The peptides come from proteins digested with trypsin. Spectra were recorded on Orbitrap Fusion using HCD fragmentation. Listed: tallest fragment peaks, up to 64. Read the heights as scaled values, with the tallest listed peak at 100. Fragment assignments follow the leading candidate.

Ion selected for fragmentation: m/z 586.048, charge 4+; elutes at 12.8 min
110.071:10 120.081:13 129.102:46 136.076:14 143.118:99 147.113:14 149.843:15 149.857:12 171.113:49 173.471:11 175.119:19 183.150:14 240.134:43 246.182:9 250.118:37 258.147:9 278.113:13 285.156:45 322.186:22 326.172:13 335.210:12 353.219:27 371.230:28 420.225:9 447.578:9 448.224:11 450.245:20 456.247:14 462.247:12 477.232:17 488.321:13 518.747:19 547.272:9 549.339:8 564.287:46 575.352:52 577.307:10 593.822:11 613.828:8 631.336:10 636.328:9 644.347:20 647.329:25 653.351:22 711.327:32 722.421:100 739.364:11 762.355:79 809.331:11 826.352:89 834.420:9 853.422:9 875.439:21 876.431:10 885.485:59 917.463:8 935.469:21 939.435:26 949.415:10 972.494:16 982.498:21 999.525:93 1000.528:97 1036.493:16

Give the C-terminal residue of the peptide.
Residue: arginine (R).

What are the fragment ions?
y1 +R (175.119), y2 +F (322.186), y3 +Q (450.245), y4 +N (564.287), y5 +M[+15.9949] (711.327), y6 +D (826.352), y7 +L (939.435), y8 +P (1036.493), y8^2 (518.747), b2 +EK (258.147), b3 +L (371.230), b11^2 (653.351), y4-17 (547.272), y5-64 (647.329), y6-64 (762.355), y6-17 (809.331), y7-64 (875.439), y8-64 (972.494), b2-18 (240.134), b3-18 (353.219), b5-18 (549.339), b10-18^2 (593.822), b11-18^2 (644.347), internal PLD (326.172), immonium H (110.071), immonium F (120.081)

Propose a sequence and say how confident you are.
EKLPVHK[+114.0429]SGNTPLDM[+15.9949]NQFR, 99%

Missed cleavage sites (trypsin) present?
No cut occurred after K2, so the count is 1.

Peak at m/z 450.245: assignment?
Peak m/z 450.245 -> y3: the last 3 residues (QFR), charge 1+.

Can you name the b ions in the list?
b2, b3 and b11.

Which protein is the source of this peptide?
Peroxisomal carnitine O-octanoyltransferase (Crot, Q9DC50), residues 142 to 160.